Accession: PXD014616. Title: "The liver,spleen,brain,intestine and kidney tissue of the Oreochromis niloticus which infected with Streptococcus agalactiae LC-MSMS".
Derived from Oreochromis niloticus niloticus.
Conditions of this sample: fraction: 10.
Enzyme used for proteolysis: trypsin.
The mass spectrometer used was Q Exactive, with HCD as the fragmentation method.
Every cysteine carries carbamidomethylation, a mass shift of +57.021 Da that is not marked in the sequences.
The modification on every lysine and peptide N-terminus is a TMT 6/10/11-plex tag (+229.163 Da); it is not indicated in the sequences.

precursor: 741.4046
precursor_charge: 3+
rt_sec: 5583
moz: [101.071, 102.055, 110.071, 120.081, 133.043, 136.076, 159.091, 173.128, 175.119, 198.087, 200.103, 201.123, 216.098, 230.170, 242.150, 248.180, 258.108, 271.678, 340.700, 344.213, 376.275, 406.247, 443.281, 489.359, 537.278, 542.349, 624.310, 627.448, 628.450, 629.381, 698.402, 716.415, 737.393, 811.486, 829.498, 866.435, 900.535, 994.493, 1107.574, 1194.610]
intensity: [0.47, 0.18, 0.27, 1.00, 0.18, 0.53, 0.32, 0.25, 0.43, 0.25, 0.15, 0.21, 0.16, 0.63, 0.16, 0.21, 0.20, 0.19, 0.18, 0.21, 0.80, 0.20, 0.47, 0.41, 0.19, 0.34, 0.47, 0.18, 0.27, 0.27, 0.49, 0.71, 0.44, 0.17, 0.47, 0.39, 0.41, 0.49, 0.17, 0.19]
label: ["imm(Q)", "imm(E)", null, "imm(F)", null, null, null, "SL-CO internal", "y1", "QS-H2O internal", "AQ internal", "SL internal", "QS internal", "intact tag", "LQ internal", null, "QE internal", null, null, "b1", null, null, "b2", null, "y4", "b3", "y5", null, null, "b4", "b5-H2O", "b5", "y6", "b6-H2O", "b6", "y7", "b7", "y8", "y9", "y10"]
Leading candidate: NVVSSLAQSLQELSTNFR, confident
PTMs: only the fixed ones | Elemental formula: C93[13C]4H161N26[15N]O32 | Error: +0.6 ppm | Intensity explained: 73% | Bond coverage: 15 of 17 | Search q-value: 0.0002 | Taxon: Oreochromis niloticus | Measured neutral mass: 2221.192 Da